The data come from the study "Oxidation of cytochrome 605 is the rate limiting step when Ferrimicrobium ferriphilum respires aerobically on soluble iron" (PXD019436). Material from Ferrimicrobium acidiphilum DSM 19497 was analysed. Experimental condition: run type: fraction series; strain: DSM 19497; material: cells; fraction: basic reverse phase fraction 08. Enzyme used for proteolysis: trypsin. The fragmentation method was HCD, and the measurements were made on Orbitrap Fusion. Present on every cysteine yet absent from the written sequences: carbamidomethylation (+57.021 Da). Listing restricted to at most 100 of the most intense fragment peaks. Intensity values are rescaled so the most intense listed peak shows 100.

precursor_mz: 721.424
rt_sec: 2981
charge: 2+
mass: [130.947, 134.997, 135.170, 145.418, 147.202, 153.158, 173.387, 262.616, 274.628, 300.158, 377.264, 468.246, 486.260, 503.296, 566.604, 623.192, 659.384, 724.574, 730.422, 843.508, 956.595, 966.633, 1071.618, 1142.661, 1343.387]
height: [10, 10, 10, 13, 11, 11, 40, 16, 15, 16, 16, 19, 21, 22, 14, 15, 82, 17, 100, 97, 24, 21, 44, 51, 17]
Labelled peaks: 503.296: y4, 659.384: y6 +GV, 730.422: y7 +A, 843.508: y8 +L, 956.595: y9 +I, 1071.618: y10 +D, 1142.661: y11 +A, 486.260: b5, 468.246: b5-H2O, 300.158: IAD internal
Top hit: VSIADILAGVISQR
ID confidence: very strong
Chemical formula: C63H112N18O20
Theoretical neutral mass: 1440.8300 Da
Explained intensity: 67%
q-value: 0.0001
Protein's organism: Ferrimicrobium acidiphilum
Measured neutral mass: 1440.833 Da